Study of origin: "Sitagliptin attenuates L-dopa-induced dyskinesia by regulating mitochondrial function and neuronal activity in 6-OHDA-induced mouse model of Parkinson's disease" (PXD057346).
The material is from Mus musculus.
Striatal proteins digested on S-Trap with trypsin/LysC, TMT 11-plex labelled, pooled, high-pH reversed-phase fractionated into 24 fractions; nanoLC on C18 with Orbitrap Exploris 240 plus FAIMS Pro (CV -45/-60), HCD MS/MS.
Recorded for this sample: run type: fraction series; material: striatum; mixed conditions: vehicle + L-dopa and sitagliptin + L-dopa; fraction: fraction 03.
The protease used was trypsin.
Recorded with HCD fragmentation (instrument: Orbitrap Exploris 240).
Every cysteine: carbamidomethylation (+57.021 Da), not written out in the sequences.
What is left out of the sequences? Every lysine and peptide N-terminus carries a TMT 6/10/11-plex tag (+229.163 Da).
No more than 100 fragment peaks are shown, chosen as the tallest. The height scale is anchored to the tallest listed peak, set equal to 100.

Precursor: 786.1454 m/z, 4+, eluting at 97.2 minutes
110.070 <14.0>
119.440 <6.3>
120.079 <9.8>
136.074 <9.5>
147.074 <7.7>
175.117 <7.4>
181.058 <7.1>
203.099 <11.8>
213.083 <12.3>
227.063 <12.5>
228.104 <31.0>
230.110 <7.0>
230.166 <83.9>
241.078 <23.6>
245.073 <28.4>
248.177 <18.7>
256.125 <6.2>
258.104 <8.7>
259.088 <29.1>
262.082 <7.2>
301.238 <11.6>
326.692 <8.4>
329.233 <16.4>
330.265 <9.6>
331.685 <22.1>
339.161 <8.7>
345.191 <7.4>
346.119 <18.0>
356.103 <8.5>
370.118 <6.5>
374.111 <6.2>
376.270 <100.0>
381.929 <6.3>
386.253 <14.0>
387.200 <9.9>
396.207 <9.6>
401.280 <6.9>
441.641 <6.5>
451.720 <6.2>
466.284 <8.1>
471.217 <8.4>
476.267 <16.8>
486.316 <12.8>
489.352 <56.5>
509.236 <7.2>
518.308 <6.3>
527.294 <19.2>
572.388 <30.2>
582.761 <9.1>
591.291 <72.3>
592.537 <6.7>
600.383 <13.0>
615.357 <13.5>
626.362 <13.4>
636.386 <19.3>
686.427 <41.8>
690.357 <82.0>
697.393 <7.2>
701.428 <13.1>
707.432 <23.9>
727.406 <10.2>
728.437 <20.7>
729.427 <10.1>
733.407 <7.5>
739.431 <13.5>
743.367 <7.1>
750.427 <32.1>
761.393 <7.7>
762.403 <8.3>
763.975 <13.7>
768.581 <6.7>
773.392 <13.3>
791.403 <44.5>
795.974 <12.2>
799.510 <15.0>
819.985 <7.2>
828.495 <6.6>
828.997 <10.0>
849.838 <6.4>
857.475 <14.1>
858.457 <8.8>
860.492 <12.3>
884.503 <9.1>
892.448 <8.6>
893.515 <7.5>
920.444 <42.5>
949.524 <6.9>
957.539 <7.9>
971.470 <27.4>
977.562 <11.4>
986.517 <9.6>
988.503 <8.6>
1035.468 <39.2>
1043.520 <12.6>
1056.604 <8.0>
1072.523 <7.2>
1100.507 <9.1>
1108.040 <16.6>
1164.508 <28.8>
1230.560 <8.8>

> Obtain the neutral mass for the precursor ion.
3140.552 Da, calculated as (m/z − 1.00728) × 4.

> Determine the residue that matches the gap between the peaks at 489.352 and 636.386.
A residue mass of 147.035, that of methionine (M) with oxidation, matches the observed gap of 147.034.

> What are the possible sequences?
VM(ox)DVTEDEEEEIKQEINM(ox)LK
Chance of being right: 99%

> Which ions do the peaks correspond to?
230.17 intact tag, 301.24 a1, 329.23 b1, 346.12 internal TED, 356.10 internal EDE-H2O, 374.11 internal EDE, 376.27 y1, 476.27 b2, 489.35 y2, 527.29 b3-CH4SO, 572.39 y3-CH4SO, 591.29 b3, 600.38 internal EIK, 615.36 internal KQE, 626.36 b4-CH4SO, 636.39 y3, 686.43 y4-CH4SO, 690.36 b4, 707.43 y8-CH4SO++, 727.41 b5-CH4SO, 728.44 internal EIKQ, 729.43 internal EEIK, 733.41 y4-NH3, 739.43 y8++, 750.43 y4, 763.98 y9-CH4SO++, 773.39 b5-H2O, 791.40 b5, 795.97 y9++, 799.51 y5-CH4SO, 828.50 y10-CH4SO++, 829.00 y10-CH4SO++ M+1, 860.49 y10++, 892.45 a6, 920.44 b6, 971.47 b7-CH4SO, 1035.47 b7, 1056.60 y7-CH4SO, 1100.51 b8-CH4SO, 1164.51 b8

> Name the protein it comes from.
Misshapen-like kinase 1 (Mink1, Q9JM52), residues 55 to 74.

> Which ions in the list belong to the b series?
b1, b2, b3, b4, b5, b6, b7 and b8.